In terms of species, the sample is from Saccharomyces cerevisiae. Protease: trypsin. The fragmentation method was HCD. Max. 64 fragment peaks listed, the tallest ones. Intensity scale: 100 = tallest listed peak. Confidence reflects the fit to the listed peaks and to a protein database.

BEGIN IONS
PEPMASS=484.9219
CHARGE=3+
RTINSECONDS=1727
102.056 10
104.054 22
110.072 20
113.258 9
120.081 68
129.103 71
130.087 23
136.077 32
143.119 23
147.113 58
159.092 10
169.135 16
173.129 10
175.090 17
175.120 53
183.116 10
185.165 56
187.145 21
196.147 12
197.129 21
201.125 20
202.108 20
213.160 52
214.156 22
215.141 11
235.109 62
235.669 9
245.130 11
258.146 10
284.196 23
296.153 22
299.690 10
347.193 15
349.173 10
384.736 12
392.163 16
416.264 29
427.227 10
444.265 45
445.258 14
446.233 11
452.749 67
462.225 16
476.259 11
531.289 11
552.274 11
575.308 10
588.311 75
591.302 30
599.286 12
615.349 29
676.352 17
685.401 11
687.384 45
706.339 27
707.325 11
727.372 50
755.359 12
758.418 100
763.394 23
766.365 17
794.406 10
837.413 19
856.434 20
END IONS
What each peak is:
147.113: y_1
347.193: y_3
462.225: y_4
575.308: y_5
676.352: y_6
763.394: y_7
444.265: b_4
591.302: b_5
296.153: b_5++
129.103: y_1-H2O
130.087: y_1-NH3
258.146: y_2-H2O
183.116: b_2-NH3
102.056: imm E
104.054: imm M
120.081: imm F
Call: KAPFM(+15.99)VSTIDAEK (very strong)
Chemical formula: C64H105N15O21S
Intensity explained: 28%
Cleavages seen: 8 of 12
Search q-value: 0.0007
Protein's organism: Saccharomyces cerevisiae
Order not fixed by the main ion series: K1-F4, A11-E12